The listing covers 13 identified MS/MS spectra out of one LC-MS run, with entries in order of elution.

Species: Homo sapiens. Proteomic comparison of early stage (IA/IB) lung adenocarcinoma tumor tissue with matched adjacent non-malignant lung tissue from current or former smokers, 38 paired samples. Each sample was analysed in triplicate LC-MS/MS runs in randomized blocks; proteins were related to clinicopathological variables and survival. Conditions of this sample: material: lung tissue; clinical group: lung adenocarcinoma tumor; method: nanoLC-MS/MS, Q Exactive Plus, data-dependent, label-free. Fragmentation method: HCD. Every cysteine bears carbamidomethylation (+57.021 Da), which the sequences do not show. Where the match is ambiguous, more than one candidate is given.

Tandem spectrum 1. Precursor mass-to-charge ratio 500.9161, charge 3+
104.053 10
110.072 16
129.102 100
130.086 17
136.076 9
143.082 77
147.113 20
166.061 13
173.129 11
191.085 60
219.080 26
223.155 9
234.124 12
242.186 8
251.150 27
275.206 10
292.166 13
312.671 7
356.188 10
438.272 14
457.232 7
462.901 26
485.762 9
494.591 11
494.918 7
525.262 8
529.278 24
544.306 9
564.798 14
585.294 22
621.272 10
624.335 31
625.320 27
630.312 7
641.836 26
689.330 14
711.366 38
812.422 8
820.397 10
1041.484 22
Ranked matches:
1. SMIKNDTSGEYKK: almost certain
Identified fragments: 104.05 is imm M, 129.10 is y1-H2O, 130.09 is y1-NH3, 136.08 is imm Y, 147.11 is y1, 191.09 is a2, 219.08 is b2, 242.19 is int IK, 275.21 is y2, 292.17 is int YK, 312.67 is y5++, 356.19 is y6++, 438.27 is y3, 494.92 is precursor-H2O+++, 585.29 is y10++, 624.34 is y5, 641.84 is y11++, 689.33 is b6, 711.37 is y6, 812.42 is y7, 1041.48 is y9

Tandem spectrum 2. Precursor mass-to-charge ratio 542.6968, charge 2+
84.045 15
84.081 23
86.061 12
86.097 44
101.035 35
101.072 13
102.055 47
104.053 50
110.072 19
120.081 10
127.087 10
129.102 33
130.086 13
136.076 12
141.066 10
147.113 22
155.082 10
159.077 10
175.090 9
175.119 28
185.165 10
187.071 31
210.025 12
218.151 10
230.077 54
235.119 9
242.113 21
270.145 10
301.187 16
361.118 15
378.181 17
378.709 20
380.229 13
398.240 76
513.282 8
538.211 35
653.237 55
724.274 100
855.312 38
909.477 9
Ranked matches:
1. [Carbamyl]-GEMADCCAK: almost certain
Identified fragments: 84.05 is imm E-H2O, 84.08 is imm K-NH3, 101.04 is b1, 102.06 is imm E, 104.05 is imm M, 129.10 is y1-H2O, 130.09 is y1-NH3, 147.11 is y1, 159.08 is int AD-CO, 187.07 is int AD, 218.15 is y2, 230.08 is b2, 361.12 is b3, 378.18 is y3, 538.21 is y4, 653.24 is y5, 724.27 is y6, 855.31 is y7

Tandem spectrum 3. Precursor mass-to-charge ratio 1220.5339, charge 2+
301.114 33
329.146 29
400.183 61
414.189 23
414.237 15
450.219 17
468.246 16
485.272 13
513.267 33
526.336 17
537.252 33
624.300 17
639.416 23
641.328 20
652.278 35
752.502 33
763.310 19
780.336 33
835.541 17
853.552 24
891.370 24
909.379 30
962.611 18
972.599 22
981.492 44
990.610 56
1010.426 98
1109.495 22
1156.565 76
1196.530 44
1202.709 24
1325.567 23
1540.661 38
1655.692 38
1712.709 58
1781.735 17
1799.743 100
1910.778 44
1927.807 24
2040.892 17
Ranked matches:
1. VDNALQSGN[Deamidated]SQESVTEQDSKDST: highly likely
Identified fragments: 301.11 is int DNA, 329.15 is b3, 400.18 is b4, 450.22 is y4, 485.27 is a5, 513.27 is b5, 537.25 is y5, 624.30 is b6-NH3, 641.33 is b6, 652.28 is y6, 763.31 is y7-NH3, 780.34 is y7, 891.37 is y8-H2O, 909.38 is y8, 1010.43 is y9, 1109.50 is y10, 1196.53 is y11, 1325.57 is y12, 1540.66 is y14, 1655.69 is y15, 1712.71 is y16, 1781.74 is y17-H2O, 1799.74 is y17, 1910.78 is y18-NH3, 1927.81 is y18, 2040.89 is y19

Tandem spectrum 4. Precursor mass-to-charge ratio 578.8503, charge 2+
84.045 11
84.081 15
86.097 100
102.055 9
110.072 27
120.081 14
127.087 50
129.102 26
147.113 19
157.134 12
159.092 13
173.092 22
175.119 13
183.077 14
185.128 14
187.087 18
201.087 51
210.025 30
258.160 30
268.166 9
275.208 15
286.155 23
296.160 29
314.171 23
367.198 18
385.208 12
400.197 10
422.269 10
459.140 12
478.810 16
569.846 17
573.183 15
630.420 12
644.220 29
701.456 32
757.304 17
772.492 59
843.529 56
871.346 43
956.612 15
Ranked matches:
1. EALAAAELLKK: almost certain
Identified fragments: 84.05 is imm E-H2O, 84.08 is imm K-NH3, 86.10 is imm L/I, 102.06 is a1, 129.10 is y1-H2O, 147.11 is y1, 157.13 is int AL-CO, 173.09 is a2, 183.08 is b2-H2O, 185.13 is int AL, 201.09 is b2, 275.21 is y2, 296.16 is b3-H2O, 314.17 is b3, 367.20 is b4-H2O, 385.21 is b4, 422.27 is y8++, 478.81 is y9++, 569.85 is precursor-H2O++, 630.42 is y5, 701.46 is y6, 772.49 is y7, 843.53 is y8, 956.61 is y9

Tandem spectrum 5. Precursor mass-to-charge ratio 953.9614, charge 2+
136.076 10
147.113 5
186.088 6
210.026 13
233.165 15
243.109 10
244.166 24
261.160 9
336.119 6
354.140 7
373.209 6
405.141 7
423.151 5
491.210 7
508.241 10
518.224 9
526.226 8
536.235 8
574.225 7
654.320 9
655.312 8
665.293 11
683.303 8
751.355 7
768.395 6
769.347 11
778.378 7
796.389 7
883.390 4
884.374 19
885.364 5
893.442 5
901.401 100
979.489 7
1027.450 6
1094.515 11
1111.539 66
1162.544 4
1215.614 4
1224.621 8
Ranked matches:
1. FLSN[Deamidated]GYIPIPGQQDKDN: highly likely
Identified fragments: 136.08 is imm Y, 186.09 is int GQ, 233.17 is a2, 261.16 is b2, 336.12 is int N[Deamidated]GY, 423.15 is int SN[Deamidated]GY, 491.21 is y4, 526.23 is int PGQQD, 654.32 is int PGQQDK, 655.31 is a6, 665.29 is b6-H2O, 683.30 is b6, 768.40 is a7, 778.38 is b7-H2O, 796.39 is b7, 883.39 is y8-H2O, 884.37 is y8-NH3, 893.44 is b8, 901.40 is y8, 1094.52 is y10-NH3, 1111.54 is y10, 1224.62 is y11

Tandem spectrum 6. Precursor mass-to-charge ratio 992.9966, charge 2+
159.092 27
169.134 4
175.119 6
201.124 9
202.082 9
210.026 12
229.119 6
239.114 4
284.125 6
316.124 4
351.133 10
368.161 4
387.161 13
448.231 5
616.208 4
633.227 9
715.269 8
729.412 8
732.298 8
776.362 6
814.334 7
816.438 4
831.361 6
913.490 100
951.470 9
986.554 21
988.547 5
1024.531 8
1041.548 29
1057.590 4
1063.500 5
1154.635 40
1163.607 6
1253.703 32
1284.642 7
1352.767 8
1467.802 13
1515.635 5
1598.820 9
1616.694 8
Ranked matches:
1. NSNAMDVVLQPSPALSWR: almost certain
Identified fragments: 159.09 is imm W, 175.12 is y1, 201.12 is int LS, 202.08 is b2, 316.12 is b3, 387.16 is b4, 448.23 is y3, 616.21 is b6-NH3, 633.23 is b6, 715.27 is b7-NH3, 729.41 is y6, 732.30 is b7, 814.33 is b8-NH3, 816.44 is y7, 831.36 is b8, 913.49 is y8, 1024.53 is y9-NH3, 1041.55 is y9, 1154.64 is y10, 1253.70 is y11, 1352.77 is y12, 1467.80 is y13, 1598.82 is y14

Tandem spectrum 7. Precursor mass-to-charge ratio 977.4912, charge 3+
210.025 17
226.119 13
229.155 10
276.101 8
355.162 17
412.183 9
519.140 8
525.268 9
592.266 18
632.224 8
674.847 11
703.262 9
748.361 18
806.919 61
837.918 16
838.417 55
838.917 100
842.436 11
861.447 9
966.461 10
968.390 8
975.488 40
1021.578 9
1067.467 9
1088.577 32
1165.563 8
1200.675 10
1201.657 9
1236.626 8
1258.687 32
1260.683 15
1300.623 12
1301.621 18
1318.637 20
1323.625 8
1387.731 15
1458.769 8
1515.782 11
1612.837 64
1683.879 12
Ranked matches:
1. QM[Oxidation]IQETKGDTVAPGAEGLLNLRPDDFV: almost certain
Identified fragments: 226.12 is int APG, 276.10 is b2, 355.16 is int PGAE, 412.18 is int PGAEG, 525.27 is int PGAEGL, 592.27 is y5, 748.36 is y6, 806.92 is y15++, 842.44 is y16++, 861.45 is y7, 975.49 is y8, 1088.58 is y9, 1201.66 is y10, 1258.69 is y11, 1300.62 is b12-H2O, 1301.62 is b12-NH3, 1318.64 is b12, 1387.73 is y12, 1458.77 is y13, 1515.78 is y14, 1612.84 is y15, 1683.88 is y16

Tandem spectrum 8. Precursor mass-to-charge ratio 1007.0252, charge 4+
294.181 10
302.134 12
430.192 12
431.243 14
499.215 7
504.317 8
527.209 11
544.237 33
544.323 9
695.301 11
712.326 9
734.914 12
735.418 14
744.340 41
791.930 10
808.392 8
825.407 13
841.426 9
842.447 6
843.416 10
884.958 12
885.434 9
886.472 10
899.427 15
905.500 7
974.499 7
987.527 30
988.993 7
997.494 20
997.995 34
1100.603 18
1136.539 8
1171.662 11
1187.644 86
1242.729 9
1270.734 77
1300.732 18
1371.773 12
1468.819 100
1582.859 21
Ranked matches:
1. YWAQRHRELYLRVELSDVQNPAISITENVLHFK: highly likely
Identified fragments: 294.18 is y2, 302.13 is int SDV, 430.19 is int SDVQ, 431.24 is y3, 544.32 is y4, 734.91 is y13++, 735.42 is y13++ isotope, 791.93 is y14++, 886.47 is y7, 905.50 is y16++, 987.53 is y8, 1100.60 is y9, 1187.64 is y10, 1300.73 is y11, 1371.77 is y12, 1468.82 is y13, 1582.86 is y14

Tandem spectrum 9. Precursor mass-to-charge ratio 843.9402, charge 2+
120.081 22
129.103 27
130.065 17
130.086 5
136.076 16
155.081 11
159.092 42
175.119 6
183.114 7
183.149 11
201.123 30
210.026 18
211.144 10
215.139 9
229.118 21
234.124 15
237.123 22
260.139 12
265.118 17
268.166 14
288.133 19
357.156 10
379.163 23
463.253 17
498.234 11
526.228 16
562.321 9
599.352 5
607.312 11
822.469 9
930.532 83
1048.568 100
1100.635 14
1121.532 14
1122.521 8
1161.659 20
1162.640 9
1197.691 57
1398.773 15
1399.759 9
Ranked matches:
1. WTSN[Deamidated]PGLPLLTEMVK: highly likely
Identified fragments: 129.10 is y1-H2O, 130.09 is y1-NH3, 159.09 is imm W, 260.14 is a2, 268.17 is int PGL, 288.13 is b2, 357.16 is b3-H2O, 599.35 is y11++, 607.31 is y5, 930.53 is y8, 1100.64 is y10, 1197.69 is y11, 1399.76 is y13
Probable second peptide in the scan: TYNFLPEFLVSTQK, 2+, precursor 843.94. Ions: 265.12 is b2, 379.16 is b3, 463.25 is y4, 526.23 is b4, 562.32 is y5, 822.47 is y7, 1048.57 is y9, 1161.66 is y10

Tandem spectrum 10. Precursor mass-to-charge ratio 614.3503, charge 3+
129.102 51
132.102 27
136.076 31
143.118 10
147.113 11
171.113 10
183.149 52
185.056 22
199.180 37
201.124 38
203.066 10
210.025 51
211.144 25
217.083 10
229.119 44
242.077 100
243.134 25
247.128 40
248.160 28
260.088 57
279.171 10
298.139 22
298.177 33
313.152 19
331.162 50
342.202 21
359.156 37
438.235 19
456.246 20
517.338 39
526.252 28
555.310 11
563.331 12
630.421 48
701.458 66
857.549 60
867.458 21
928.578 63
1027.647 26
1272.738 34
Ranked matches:
1. DSGVPISSAVAGVAIGLVTK: almost certain
Identified fragments: 129.10 is y1-H2O, 143.12 is int AV-CO, 147.11 is y1, 171.11 is int AV, 183.15 is int PI-CO, 185.06 is b2-H2O, 201.12 is int IS, 203.07 is b2, 211.14 is int PI, 242.08 is b3-H2O, 248.16 is y2, 260.09 is b3, 298.18 is int PIS, 331.16 is a4, 359.16 is b4, 456.25 is int PISSA, 517.34 is y5, 555.31 is int PISSAV, 630.42 is y6, 701.46 is y7, 857.55 is y9, 928.58 is y10, 1027.65 is y11, 1272.74 is y14

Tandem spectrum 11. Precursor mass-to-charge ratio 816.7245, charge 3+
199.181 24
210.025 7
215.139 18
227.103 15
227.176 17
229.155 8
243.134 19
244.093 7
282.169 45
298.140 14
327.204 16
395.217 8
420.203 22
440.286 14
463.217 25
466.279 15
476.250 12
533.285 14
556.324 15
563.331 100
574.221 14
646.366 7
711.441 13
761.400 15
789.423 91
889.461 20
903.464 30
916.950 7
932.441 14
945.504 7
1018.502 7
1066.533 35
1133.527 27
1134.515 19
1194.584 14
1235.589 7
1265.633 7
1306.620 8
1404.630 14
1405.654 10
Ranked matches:
1. EELSSAGSGLIGDVDEGADLLGMGR: highly likely
Identified fragments: 420.20 is y4, 533.29 is y5, 646.37 is y6, 761.40 is y7, 889.46 is y9, 1018.50 is y10, 1133.53 is y11, 1404.63 is y14

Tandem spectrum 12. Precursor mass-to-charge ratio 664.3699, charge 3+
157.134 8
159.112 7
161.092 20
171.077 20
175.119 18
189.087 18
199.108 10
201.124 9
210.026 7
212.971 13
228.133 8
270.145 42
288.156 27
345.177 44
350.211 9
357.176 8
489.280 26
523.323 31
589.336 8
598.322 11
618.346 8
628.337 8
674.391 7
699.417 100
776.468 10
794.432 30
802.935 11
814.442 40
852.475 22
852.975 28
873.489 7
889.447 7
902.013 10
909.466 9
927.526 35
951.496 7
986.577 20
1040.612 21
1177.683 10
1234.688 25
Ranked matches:
1. TSVVQEIGHLIDPIATAAR: almost certain
Identified fragments: 161.09 is a2, 171.08 is b2-H2O, 175.12 is y1, 189.09 is b2, 228.13 is int VQ, 270.15 is b3-H2O, 288.16 is b3, 350.21 is y7++, 357.18 is int VQE, 489.28 is y5, 589.34 is b11++, 674.39 is y13++, 699.42 is y7, 794.43 is y15-NH3++, 802.94 is y15++, 814.44 is b8, 852.48 is y16++, 852.98 is y16++ isotope, 873.49 is b17++, 902.01 is y17++, 927.53 is y9, 951.50 is b9, 1040.61 is y10, 1177.68 is y11, 1234.69 is y12

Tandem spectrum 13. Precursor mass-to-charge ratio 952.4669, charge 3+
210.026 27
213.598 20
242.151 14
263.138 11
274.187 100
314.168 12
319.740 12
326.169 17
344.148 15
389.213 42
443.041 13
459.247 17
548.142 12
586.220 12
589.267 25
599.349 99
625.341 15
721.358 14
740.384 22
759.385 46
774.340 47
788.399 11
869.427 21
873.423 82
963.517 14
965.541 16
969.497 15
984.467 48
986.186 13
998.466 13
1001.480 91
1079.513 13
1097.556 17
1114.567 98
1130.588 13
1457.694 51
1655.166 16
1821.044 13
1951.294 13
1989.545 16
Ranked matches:
1. ANPDFTQPISEVVDEVIQNCPIDVR: highly likely
Identified fragments: 242.15 is int IQ, 274.19 is y2, 314.17 is int VVD, 326.17 is int PID, 389.21 is y3, 599.35 is y5, 759.39 is y6, 774.34 is b7, 873.42 is y7, 1001.48 is y8, 1114.57 is y9, 1457.69 is y12